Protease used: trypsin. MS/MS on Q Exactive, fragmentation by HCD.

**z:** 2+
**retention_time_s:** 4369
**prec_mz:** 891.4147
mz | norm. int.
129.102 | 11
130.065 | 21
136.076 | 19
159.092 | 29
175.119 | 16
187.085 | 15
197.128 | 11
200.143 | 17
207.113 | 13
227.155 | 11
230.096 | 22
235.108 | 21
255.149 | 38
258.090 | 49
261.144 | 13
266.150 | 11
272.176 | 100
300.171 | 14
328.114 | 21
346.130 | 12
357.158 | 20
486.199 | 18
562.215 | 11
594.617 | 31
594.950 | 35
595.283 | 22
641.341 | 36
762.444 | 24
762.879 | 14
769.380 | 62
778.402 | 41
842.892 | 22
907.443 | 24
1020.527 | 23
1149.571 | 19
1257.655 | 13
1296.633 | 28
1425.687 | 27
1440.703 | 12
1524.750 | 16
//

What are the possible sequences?
PC(cam)VEFELEHGFVYR
Reliability: 0.99

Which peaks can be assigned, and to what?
{"175.119": "y1+", "641.341": "y5+", "778.402": "y6+", "907.443": "y7+", "1020.527": "y8+", "1149.571": "y9+", "1296.633": "y10+", "1425.687": "y11+", "1524.750": "y12+", "762.879": "y12++", "842.892": "y13++", "258.090": "b2+", "357.158": "b3+", "486.199": "b4+", "230.096": "a2+", "136.076": "immonium Y"}